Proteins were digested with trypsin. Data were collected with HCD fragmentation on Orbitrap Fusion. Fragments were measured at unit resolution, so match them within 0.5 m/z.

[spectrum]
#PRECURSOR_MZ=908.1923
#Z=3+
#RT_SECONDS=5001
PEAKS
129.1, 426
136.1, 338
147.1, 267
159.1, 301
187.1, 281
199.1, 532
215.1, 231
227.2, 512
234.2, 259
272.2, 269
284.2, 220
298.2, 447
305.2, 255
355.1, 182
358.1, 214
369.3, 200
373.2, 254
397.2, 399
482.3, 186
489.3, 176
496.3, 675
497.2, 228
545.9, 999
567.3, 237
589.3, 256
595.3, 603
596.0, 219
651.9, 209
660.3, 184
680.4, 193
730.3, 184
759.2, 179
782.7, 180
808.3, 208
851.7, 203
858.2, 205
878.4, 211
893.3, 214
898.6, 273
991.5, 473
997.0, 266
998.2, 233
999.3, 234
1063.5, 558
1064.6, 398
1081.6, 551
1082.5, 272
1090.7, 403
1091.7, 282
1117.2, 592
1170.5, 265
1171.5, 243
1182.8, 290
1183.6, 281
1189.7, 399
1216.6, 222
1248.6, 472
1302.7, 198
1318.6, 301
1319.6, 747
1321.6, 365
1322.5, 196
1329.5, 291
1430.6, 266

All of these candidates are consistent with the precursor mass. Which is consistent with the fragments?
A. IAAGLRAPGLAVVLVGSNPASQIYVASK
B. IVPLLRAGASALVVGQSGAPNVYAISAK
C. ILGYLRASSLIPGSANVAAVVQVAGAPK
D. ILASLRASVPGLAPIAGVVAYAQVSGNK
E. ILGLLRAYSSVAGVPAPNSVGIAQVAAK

A, peptide IAAGLRAPGLAVVLVGSNPASQIYVASK. The matched b and y ions number 19 for A, 9 for B, 6 for C, 8 for D and 7 for E.

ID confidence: firm
Fragment assignments: y1+ = 147.1, y2+ = 234.2, y3+ = 305.2, y5+ = 567.3, y5++ = 284.2, y6+ = 680.4, y10+ = 1063.5, y11++ = 589.3, y13+ = 1321.6, b11+ = 991.5, b11++ = 496.3, b12+ = 1090.7, b12++ = 545.9, b13+ = 1189.7, b13++ = 595.3, b14+ = 1302.7, b14++ = 651.9, b16++ = 730.3, y1-H2O+ = 129.1, y8-NH3+ = 878.4, imm. Y = 136.1, y10+ isotope = 1064.6, b12+ isotope = 1091.7, y13+ isotope = 1322.5